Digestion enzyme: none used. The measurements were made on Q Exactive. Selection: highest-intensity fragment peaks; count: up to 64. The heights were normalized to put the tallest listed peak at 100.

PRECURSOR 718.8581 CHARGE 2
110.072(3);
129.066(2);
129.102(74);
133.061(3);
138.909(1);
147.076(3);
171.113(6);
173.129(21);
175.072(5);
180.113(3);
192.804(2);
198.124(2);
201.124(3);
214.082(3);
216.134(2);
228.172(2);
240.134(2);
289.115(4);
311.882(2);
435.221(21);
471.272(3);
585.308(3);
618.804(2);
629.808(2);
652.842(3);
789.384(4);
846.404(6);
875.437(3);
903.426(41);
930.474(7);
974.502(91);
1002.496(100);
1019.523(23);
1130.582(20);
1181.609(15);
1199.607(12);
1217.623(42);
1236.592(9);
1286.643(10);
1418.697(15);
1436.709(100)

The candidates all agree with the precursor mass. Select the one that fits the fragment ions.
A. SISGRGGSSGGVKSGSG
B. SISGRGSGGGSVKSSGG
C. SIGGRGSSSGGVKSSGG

Option C.

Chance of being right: 99%
Explained peaks: 133.061 is y2; 435.221 is y5; 1236.592 is y15; 618.804 is y15²⁺; 201.124 is b2; 471.272 is b5; 789.384 is b9; 846.404 is b10; 903.426 is b11; 1002.496 is b12; 1130.582 is b13; 1217.623 is b14; 652.842 is b15²⁺; 289.115 is y4-H2O; 240.134 is b3-H2O; 1199.607 is b14-H2O; 1286.643 is b15-H2O; 173.129 is a2; 875.437 is a11; 974.502 is a12; 1436.709 is prec; 147.076 is internal-SS-CO; 171.113 is internal-IG; 175.072 is internal-SS; 198.124 is internal-KS-H2O; 216.134 is internal-KS; 228.172 is internal-VK